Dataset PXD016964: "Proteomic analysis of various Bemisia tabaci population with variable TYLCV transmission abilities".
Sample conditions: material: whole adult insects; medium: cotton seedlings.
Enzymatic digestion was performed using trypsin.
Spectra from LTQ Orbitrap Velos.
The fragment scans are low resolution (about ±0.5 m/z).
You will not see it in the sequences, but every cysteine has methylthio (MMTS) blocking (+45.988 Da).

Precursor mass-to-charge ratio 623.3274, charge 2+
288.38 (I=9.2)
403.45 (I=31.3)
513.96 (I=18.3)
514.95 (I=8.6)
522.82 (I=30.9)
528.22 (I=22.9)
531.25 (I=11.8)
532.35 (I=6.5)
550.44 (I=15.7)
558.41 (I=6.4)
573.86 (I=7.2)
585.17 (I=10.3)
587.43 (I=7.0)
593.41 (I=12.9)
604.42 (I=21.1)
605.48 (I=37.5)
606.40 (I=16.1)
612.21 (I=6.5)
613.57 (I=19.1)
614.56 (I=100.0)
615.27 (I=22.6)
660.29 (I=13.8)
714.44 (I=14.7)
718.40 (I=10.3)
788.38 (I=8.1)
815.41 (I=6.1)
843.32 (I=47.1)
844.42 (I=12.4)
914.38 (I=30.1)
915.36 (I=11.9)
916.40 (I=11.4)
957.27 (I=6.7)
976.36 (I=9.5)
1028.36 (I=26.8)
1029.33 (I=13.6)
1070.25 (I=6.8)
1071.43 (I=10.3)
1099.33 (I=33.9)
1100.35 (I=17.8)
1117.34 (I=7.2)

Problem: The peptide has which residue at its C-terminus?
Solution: Lysine (K).

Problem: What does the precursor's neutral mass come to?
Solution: 1244.640 Da; that is (m/z − 1.00728) times 2.

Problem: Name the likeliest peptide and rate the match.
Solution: {"IREEVSEANAK": "98%"}

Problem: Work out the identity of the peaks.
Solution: [(403.45, "y4"), (528.22, "b4"), (550.44, "b10 2+"), (614.56, "parent-H2O 2+"), (714.44, "b6"), (718.40, "y7"), (815.41, "a7"), (843.32, "b7"), (844.42, "b7 M+1"), (914.38, "b8"), (915.36, "b8 M+1"), (976.36, "y9"), (1028.36, "b9"), (1029.33, "b9 M+1"), (1071.43, "a10"), (1099.33, "b10"), (1100.35, "b10 M+1")]

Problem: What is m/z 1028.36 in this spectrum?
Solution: For m/z 1028.36, the assignment is b9: the first 9 residues (IREEVSEAN), charge 1+.

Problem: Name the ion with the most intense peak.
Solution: m/z 614.56 = parent-H2O 2+; the whole peptide after loss of water.